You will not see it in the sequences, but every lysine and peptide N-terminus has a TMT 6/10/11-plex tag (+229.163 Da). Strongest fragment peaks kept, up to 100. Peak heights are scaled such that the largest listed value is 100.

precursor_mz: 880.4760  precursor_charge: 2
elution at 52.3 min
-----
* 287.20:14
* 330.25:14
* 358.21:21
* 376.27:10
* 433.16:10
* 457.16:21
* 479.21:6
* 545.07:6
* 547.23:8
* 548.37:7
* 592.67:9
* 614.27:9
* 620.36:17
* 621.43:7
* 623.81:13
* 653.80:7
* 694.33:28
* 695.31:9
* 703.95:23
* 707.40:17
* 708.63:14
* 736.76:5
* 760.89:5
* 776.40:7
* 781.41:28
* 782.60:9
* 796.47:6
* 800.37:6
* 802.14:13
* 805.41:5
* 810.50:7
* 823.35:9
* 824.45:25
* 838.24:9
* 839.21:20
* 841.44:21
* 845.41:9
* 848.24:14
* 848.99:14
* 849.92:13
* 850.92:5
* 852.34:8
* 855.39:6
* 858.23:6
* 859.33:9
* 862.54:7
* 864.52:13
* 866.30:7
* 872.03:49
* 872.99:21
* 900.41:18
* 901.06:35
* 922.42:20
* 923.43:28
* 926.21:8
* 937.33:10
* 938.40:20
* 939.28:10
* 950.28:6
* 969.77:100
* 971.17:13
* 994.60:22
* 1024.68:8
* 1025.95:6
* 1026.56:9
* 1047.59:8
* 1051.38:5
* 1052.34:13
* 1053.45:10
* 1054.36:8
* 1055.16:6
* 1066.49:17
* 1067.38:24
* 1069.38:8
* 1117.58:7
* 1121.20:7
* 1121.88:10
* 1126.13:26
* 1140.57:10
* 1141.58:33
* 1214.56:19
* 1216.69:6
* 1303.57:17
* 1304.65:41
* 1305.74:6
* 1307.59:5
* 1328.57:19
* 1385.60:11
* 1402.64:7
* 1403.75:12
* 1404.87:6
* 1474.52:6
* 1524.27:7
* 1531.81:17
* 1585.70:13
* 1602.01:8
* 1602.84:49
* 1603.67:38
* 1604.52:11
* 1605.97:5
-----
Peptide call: GAVYSMVEFNGK
Estimated confidence: near certain
PTMs: only the fixed ones | Calculated mass: 1758.9380 Da | Error: -0.3 ppm | Explained intensity: 20% | Protein: DNA damage-binding protein 1 (DDB1, Q16531) | Protein positions: 868-879 | Residues the ladder does not order: none
Explained peaks:
m/z 694.33: y4
m/z 358.21: b2
m/z 457.16: b3
m/z 922.42: y6
m/z 707.40: b5
m/z 1303.57: y9
m/z 620.36: b4
m/z 1066.49: b8
m/z 330.25: a2
m/z 287.20: b1
m/z 1385.60: y10-17
m/z 937.33: b7
m/z 433.16: y2
m/z 1140.57: y8
m/z 376.27: y1
m/z 695.31: y4+i
m/z 838.24: b6
m/z 823.35: y5
m/z 547.23: y3
m/z 621.43: b4+i
m/z 1402.64: y10
m/z 805.41: y5-18

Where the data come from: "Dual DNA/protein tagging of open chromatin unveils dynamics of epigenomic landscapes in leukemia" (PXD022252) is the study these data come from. Sample species: Homo sapiens. Recorded for this sample: material: nuclear lysate; extract: streptavidin enrichment of biotin-tagged chromatin proteins. Digestion of the proteins employed trypsin. Run on LTQ Orbitrap, fragmented with CID. MS2 resolution: low (0.5 m/z tolerance).